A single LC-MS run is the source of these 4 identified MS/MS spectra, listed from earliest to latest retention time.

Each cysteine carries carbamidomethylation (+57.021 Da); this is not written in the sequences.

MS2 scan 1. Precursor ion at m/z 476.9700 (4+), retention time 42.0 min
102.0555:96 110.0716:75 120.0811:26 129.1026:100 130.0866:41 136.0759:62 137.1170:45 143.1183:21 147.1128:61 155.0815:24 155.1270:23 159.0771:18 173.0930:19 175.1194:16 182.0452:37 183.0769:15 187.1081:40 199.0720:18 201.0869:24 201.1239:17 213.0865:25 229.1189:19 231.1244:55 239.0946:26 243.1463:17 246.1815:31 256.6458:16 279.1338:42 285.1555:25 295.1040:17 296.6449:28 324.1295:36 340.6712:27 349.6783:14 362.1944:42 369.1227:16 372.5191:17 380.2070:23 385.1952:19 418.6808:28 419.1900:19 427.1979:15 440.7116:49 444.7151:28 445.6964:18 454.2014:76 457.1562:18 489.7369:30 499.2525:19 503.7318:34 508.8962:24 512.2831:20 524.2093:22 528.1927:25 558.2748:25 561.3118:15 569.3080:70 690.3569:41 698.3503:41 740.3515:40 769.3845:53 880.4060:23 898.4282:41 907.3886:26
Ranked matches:
1) NKHPDEDAVEAEGHEVK with an M+1 precursor - 90%
Modified residues: none; Molecular formula: C79H122N24O31; Share of listed intensity explained: 64%; Source protein: Serine/threonine-protein phosphatase 4 regulatory subunit 2 (PPP4R2, Q9NY27); Measured neutral mass: 1903.851 Da (M+1 peak); Residues whose order the peaks leave open: N1-K2, P4-D5, E6-D7, H14-E15
Fragment annotation: 129.1026 = y(1)-18; 102.0555 = imm E; 454.2014 = b(8)^2; 110.0716 = imm H; 569.3080 = y(5); 147.1128 = y(1); 769.3845 = y(7); 440.7116 = y(8)-18^2; 362.1944 = b(3)-18; 698.3503 = y(6); 130.0866 = y(1)-17; 898.4282 = y(8); 324.1295 = internal EGH; 503.7318 = b(9)^2; 246.1815 = y(2); 296.6449 = b(5)^2; 418.6808 = b(7)^2; 340.6712 = y(6)-18^2; 907.3886 = b(8); 213.0865 = internal PD; 528.1927 = internal PDEDA; 285.1555 = y(5)^2; 201.0869 = internal EA; 508.8962 = y(14)^3; 380.2070 = b(3); 880.4060 = y(8)-18; 512.2831 = y(4); 385.1952 = y(7)^2; 499.2525 = y(9)^2; 229.1189 = internal VE; 173.0930 = internal EA-28; 457.1562 = internal PDED; 201.1239 = internal VE-28; 243.1463 = b(2); 256.6458 = y(4)^2; 183.0769 = internal EA-18; 349.6783 = y(6)^2

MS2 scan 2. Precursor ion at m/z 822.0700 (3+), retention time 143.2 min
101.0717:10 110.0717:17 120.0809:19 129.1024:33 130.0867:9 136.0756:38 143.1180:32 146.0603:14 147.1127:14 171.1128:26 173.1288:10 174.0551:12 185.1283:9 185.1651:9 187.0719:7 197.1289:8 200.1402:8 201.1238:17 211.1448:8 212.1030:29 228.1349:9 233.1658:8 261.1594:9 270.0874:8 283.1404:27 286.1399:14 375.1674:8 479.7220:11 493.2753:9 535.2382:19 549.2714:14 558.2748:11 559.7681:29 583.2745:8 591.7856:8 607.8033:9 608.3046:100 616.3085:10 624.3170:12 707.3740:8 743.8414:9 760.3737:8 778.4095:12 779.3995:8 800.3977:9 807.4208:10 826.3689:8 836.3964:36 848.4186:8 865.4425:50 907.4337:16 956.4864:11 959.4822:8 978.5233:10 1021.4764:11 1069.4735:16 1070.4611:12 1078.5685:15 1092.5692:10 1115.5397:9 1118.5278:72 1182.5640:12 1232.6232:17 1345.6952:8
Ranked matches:
1) KQPAGNYSLSSVLPNAPDMAQFK with an M+1 precursor - 85%
Modified residues: none; Molecular formula: C109H171N29O34S; Share of listed intensity explained: 52%; Source protein: ADP-ribosylation factor GTPase-activating protein 3 (ARFGAP3, Q9NP61); Measured neutral mass: 2463.188 Da (M+1 peak); Residues whose order the peaks leave open: K1-V12, P17-D18, A20-F22
Fragment annotation: 608.3046 = b(12)-17^2; 1118.5278 = y(10); 136.0756 = imm Y; 836.3964 = y(7); 129.1024 = y(1)-18; 559.7681 = y(10)^2; 212.1030 = internal PN; 283.1404 = internal PNA; 120.0809 = b(2)-18^2; 1232.6232 = b(12); 201.1238 = internal SL; 907.4337 = y(8); 147.1127 = y(1); 624.3170 = y(5); 558.2748 = b(11)-18^2; 1021.4764 = y(9); 173.1288 = internal SL-28; 616.3085 = y(11)^2; 101.0717 = imm Q; 1115.5397 = b(11)-18; 493.2753 = y(4); 130.0867 = y(1)-17; 211.1448 = internal LP

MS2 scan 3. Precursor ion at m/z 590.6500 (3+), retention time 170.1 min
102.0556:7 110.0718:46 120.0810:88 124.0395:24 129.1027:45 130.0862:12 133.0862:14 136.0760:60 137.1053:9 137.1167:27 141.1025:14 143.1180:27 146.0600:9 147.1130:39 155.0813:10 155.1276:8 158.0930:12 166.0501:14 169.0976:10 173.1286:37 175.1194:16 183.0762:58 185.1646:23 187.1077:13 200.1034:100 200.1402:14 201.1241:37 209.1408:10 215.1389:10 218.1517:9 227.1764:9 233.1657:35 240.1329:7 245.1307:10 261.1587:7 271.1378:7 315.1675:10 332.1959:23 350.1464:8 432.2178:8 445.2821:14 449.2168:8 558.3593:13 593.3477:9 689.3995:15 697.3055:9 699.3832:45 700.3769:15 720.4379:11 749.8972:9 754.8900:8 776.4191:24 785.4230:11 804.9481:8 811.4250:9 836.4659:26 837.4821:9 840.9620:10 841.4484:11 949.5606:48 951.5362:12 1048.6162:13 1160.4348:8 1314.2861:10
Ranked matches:
1) AQATPDHVLFMLLNAK with an M+1 precursor - 90%
Modified residues: none; Molecular formula: C80H129N21O22S; Share of listed intensity explained: 62%; Source protein: Disco-interacting protein 2 homolog B (DIP2B, Q9P265); Measured neutral mass: 1768.928 Da (M+1 peak); Residues whose order the peaks leave open: A1-Q2, P5-D6
Fragment annotation: 200.1034 = b(2); 120.0810 = imm F; 183.0762 = b(2)-17; 949.5606 = y(8); 110.0718 = imm H; 699.3832 = y(12)^2; 129.1027 = y(1)-18; 147.1130 = y(1); 201.1241 = y(2)-17; 233.1657 = internal LF-28; 836.4659 = y(7); 776.4191 = y(14)-18^2; 332.1959 = y(3); 689.3995 = y(6); 200.1402 = y(2)-18; 445.2821 = y(4); 1048.6162 = y(9); 558.3593 = y(5); 130.0862 = y(1)-17; 785.4230 = y(14)^2; 245.1307 = internal ML; 315.1675 = y(3)-17; 593.3477 = y(10)^2; 749.8972 = y(13)^2; 227.1764 = internal LL; 218.1517 = y(2); 449.2168 = internal PDHV; 350.1464 = internal PDH; 271.1378 = b(3); 261.1587 = internal LF

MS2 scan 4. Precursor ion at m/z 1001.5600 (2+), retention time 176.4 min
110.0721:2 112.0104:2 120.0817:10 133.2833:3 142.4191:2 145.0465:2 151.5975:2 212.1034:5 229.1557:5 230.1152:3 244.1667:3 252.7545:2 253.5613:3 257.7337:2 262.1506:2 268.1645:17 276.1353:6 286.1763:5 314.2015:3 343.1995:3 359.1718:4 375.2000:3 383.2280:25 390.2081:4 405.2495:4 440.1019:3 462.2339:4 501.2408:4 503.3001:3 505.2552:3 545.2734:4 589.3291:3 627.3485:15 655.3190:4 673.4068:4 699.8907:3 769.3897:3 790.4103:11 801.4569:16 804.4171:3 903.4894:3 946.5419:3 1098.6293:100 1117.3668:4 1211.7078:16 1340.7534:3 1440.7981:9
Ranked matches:
1) VSVFQTQLPSLGAGLLQSR with an M+1 precursor - 90%
Modified residues: none; Molecular formula: C89H149N25O27; Share of listed intensity explained: 66%; Source protein: Protein transport protein Sec24B (SEC24B, O95487); Measured neutral mass: 2001.105 Da (M+1 peak); Residues whose order the peaks leave open: V1-V3, F4-Q5, T6-Q7, P9-L11, G12-A13, G14-L15, S18-R19
Fragment annotation: 1098.6293 = y(11); 268.1645 = b(3)-18; 1211.7078 = y(12); 801.4569 = y(8); 790.4103 = b(7); 120.0817 = imm F; 1440.7981 = y(14); 276.1353 = internal FQ; 286.1763 = b(3); 212.1034 = internal QT-18; 390.2081 = y(3); 462.2339 = internal SVFQ; 673.4068 = y(6); 375.2000 = internal VFQ; 503.3001 = y(4); 343.1995 = internal TQL; 903.4894 = b(8); 230.1152 = internal QT; 262.1506 = y(2)

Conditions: Species of origin: Homo sapiens. Recorded for this sample: material: prostate tissue, FFPE radical prostatectomy; method: Super-SILAC spike-in standard, Q Exactive; extract: whole cell protein extract, FASP digest, SAX fractionation. Cleaved with trypsin. The technique used to fragment the peptides was HCD.